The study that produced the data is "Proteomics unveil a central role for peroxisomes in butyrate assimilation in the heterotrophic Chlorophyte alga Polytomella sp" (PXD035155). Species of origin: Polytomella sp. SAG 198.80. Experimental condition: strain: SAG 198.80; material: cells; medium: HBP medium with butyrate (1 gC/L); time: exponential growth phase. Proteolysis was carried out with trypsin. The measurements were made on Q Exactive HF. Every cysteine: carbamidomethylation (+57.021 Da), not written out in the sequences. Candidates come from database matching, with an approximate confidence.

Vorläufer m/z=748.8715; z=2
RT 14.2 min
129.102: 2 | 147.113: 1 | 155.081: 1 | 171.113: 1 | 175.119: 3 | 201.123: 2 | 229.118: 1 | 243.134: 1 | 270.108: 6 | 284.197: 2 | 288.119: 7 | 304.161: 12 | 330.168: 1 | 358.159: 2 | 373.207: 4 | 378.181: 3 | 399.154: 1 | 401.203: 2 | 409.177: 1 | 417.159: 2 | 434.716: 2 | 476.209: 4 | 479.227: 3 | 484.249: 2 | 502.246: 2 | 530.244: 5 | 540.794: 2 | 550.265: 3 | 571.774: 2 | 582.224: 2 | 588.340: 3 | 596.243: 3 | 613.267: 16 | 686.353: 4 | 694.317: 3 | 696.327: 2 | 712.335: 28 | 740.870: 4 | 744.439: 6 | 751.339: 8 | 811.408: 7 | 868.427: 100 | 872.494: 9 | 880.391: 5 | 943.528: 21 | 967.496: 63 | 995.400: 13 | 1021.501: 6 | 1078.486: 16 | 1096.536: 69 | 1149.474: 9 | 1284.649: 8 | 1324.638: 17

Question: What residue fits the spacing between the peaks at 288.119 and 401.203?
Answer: Spacing 113.084 -> leucine or isoleucine (L/I), residue mass 113.084.

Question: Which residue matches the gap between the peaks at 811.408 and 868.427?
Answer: Subtraction gives 57.019, which matches the residue mass of glycine (G) (57.021).

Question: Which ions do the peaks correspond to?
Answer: {"175.119": "y1 +R", "304.161": "y2 +E", "476.209": "y4 +GD", "613.267": "y5 +H", "712.335": "y6 +V", "811.408": "y7 +V", "868.427": "y8 +G", "434.716": "y8^2+", "967.496": "y9 +V", "484.249": "y9^2+", "1096.536": "y10 +E", "1324.638": "y12 +DI", "288.119": "b3 +ATD", "401.203": "b4 +I", "530.244": "b5 +E", "596.243": "y5-NH3", "155.081": "b2-H2O", "270.108": "b3-H2O", "373.207": "a4", "502.246": "a5", "201.123": "int(DI-CO)", "229.118": "int(DI)", "243.134": "int(IE)", "358.159": "int(DIE)"}

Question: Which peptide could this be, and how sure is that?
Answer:
  ATDIEVGVVHGDER (prob. 0.99)

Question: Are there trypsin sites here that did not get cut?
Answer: Count: 0.